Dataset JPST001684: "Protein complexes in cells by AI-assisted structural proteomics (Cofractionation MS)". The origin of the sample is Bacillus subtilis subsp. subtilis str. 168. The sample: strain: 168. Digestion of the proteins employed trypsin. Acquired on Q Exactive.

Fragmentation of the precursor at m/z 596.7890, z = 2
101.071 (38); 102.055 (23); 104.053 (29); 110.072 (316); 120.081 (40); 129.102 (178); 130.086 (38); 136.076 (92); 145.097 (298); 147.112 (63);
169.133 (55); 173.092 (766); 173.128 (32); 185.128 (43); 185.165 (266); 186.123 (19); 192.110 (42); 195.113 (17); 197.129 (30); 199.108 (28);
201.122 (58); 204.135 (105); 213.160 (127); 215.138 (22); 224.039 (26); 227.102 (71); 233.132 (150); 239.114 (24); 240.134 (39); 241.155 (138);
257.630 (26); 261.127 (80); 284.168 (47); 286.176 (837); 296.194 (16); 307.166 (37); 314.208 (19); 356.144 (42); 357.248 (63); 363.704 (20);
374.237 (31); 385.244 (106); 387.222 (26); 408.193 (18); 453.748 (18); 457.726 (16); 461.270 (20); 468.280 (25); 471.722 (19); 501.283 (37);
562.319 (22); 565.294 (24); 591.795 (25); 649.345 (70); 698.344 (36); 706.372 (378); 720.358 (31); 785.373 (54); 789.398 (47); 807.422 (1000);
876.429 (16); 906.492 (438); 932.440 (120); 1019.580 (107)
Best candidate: M(+15.99)LFSGEEVHK (90%)
PTMs: oxidation on M1 | Molecular formula: C52H81N13O17S | Theoretical neutral mass: 1191.5594 Da | Mass error: +3.4 ppm | Cleavages seen: 5 of 9 | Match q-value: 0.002 | Neutral mass: 1191.563 Da | Order taken from the database: M1-L2, G5-V8
What each peak is:
101.071 (38) unassigned; 102.055 (23) imm E; 104.053 (29) imm M; 110.072 (316) imm H; 120.081 (40) imm F; 129.102 (178) y(1)-H2O; 130.086 (38) y(1)-NH3; 136.076 (92) unassigned; 145.097 (298) unassigned; 147.112 (63) y(1);
169.133 (55) unassigned; 173.092 (766) unassigned; 173.128 (32) unassigned; 185.128 (43) unassigned; 185.165 (266) unassigned; 186.123 (19) unassigned; 192.110 (42) unassigned; 195.113 (17) unassigned; 197.129 (30) b(2)-CH4SO; 199.108 (28) unassigned;
201.122 (58) unassigned; 204.135 (105) unassigned; 213.160 (127) unassigned; 215.138 (22) unassigned; 224.039 (26) unassigned; 227.102 (71) unassigned; 233.132 (150) a(2); 239.114 (24) unassigned; 240.134 (39) unassigned; 241.155 (138) unassigned;
257.630 (26) unassigned; 261.127 (80) b(2); 284.168 (47) y(2); 286.176 (837) unassigned; 296.194 (16) unassigned; 307.166 (37) unassigned; 314.208 (19) unassigned; 356.144 (42) unassigned; 357.248 (63) unassigned; 363.704 (20) unassigned;
374.237 (31) unassigned; 385.244 (106) unassigned; 387.222 (26) unassigned; 408.193 (18) b(3); 453.748 (18) unassigned; 457.726 (16) y(8)-H2O(2+); 461.270 (20) unassigned; 468.280 (25) unassigned; 471.722 (19) unassigned; 501.283 (37) unassigned;
562.319 (22) unassigned; 565.294 (24) unassigned; 591.795 (25) unassigned; 649.345 (70) unassigned; 698.344 (36) y(6); 706.372 (378) unassigned; 720.358 (31) unassigned; 785.373 (54) y(7); 789.398 (47) unassigned; 807.422 (1000) unassigned;
876.429 (16) unassigned; 906.492 (438) unassigned; 932.440 (120) y(8); 1019.580 (107) unassigned